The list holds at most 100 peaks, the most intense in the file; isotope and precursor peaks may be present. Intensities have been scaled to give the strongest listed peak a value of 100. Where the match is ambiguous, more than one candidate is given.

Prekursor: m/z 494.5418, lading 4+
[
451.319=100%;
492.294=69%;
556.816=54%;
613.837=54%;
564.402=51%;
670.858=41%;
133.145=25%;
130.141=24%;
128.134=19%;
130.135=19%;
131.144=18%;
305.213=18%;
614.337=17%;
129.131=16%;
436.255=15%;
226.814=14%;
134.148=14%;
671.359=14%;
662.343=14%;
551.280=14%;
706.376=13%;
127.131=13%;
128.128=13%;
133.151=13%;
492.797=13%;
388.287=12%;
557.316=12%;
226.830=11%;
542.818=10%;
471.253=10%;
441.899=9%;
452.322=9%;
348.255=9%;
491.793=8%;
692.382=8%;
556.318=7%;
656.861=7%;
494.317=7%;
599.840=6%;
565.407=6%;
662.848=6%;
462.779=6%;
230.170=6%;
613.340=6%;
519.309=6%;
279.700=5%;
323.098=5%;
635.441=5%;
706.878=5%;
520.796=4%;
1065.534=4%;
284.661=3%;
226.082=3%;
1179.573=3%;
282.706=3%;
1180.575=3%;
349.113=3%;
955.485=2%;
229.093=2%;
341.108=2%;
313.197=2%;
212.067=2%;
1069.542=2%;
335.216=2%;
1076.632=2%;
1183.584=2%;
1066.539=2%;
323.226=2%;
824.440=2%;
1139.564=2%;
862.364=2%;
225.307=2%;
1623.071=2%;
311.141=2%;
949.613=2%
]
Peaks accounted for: 451.319 y1; 564.402 y2; 282.706 y2 2+; 635.441 y3; 436.255 b1; 551.280 b2; 492.294 b3 2+; 556.816 b4 2+; 613.837 b5 2+; 670.858 b6 2+; 706.376 b7 2+; 662.343 b6-NH3 2+; 229.093 int NN; 305.213 cleaved tag; 127.131 reporter; 128.128 reporter; 128.134 reporter; 129.131 reporter; 130.135 reporter; 130.141 reporter; 131.144 reporter; 133.145 reporter; 133.151 reporter; 134.148 reporter; 452.322 y1 M+1; 492.797 b3 2+ M+1; 557.316 b4 2+ M+1; 565.407 y2 M+1; 614.337 b5 2+ M+1; 662.848 b6-NH3 2+ M+1; 671.359 b6 2+ M+1; 706.878 b7 2+ M+1
Possible identities:
1. [TMTpro]-MDK[TMTpro]ENNALK[TMTpro] [0.99]
Elemental formula: C67[13C]21H150N16[15N]6O25S | Calculated mass: 1974.1390 Da | Precursor mass error: -0.4 ppm | Explained intensity: 78% | Backbone bonds with an ion: 8 of 8 | Organism: Bdellovibrio bacteriovorus | Precursor neutral mass: 1974.138 Da | Residues the ladder does not order: none

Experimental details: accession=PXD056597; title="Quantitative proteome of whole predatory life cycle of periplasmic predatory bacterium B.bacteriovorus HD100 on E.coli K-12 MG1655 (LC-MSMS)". Sample organism: Bdellovibrio bacteriovorus HD100. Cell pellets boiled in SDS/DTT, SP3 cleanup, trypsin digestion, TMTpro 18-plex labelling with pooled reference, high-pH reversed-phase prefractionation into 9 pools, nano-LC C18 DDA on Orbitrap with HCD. Conditions of this sample: strain: HD100 and K-12 MG1655; material: cell pellet; genotype: wild type; medium: Ca/HEPES buffer. The digest was prepared with trypsin. Note that the instrument was Orbitrap Fusion Lumos.